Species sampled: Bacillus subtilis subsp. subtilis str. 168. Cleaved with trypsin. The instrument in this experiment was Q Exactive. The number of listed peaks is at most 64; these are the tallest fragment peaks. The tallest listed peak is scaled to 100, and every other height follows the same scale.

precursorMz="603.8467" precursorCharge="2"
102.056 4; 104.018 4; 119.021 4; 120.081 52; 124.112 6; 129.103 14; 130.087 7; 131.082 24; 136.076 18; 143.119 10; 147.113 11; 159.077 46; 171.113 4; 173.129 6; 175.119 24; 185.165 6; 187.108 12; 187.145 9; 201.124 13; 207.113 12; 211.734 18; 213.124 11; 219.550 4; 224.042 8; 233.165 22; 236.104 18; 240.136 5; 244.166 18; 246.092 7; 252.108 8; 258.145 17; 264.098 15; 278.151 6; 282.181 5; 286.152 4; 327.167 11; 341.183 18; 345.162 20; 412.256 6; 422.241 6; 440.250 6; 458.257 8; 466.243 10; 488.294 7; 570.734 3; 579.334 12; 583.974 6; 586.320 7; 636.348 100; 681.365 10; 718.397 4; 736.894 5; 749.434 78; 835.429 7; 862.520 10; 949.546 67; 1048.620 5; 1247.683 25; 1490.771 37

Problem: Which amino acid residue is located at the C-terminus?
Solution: Arginine [R].

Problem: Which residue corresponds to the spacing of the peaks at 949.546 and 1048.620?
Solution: The spacing of 99.074 matches valine (V), whose residue mass is 99.068.

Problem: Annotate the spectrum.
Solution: a2 = 131.08, imm. Y = 136.08, int(AV-CO) = 143.12, b2 = 159.08, int(AV) = 171.11, int(SL-CO) = 173.13, y1 = 175.12, int(VS) = 187.11, int(SL) = 201.12, b3-H2O = 240.14, b3 = 258.15, y2-NH3 = 286.15, b4-H2O = 327.17, b5-H2O = 440.25, b5 = 458.26, y3 = 466.24, y4 = 579.33, y5 = 636.35, y6 = 749.43, y7 = 862.52, y8 = 949.55, y9 = 1048.62

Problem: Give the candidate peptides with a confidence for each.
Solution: SAVSLIGLYQR [99%]